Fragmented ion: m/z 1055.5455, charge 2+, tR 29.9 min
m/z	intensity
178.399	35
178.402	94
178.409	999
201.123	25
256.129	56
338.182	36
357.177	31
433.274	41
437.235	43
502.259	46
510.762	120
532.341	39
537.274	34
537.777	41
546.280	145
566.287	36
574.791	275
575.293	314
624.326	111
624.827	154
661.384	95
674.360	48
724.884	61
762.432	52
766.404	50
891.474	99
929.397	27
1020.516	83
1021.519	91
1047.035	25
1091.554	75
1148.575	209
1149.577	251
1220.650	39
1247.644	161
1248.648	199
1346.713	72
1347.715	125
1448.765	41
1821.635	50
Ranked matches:
1. (tmtpro)-QVETEEAGVVTTATASVN (0.99)
Formula: C82[13C]7H149N21[15N]2O35
Theoretical neutral mass: 2109.0762 Da
Explained intensity: 34%
Cleavages seen: 10 of 17
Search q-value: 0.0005
Protein: PC4 and SFRS1-interacting protein (PSIP1, O75475)
Position in protein: 156-173
Protein's organism: Homo sapiens
Peptide ends: one end was not made by the enzyme
Residues the ladder does not order: T11-N18
Interpreted peaks:
178.399	35	unassigned
178.402	94	unassigned
178.409	999	unassigned
201.123	25	unassigned
256.129	56	unassigned
338.182	36	unassigned
357.177	31	int(EAGV)
433.274	41	b1
437.235	43	unassigned
502.259	46	unassigned
510.762	120	unassigned
532.341	39	b2
537.274	34	unassigned
537.777	41	unassigned
546.280	145	unassigned
566.287	36	unassigned
574.791	275	unassigned
575.293	314	unassigned
624.326	111	unassigned
624.827	154	unassigned
661.384	95	b3
674.360	48	unassigned
724.884	61	unassigned
762.432	52	b4
766.404	50	unassigned
891.474	99	b5
929.397	27	unassigned
1020.516	83	b6
1021.519	91	b6 iso1
1047.035	25	precursor-17^2
1091.554	75	b7
1148.575	209	b8
1149.577	251	b8 iso1
1220.650	39	unassigned
1247.644	161	b9
1248.648	199	b9 iso1
1346.713	72	b10
1347.715	125	unassigned
1448.765	41	unassigned
1821.635	50	unassigned

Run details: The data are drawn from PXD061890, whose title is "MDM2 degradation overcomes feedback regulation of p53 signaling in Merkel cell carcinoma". Derived from Homo sapiens. The protease used was trypsin. The instrument was Orbitrap Fusion Lumos, and the fragmentation method was HCD.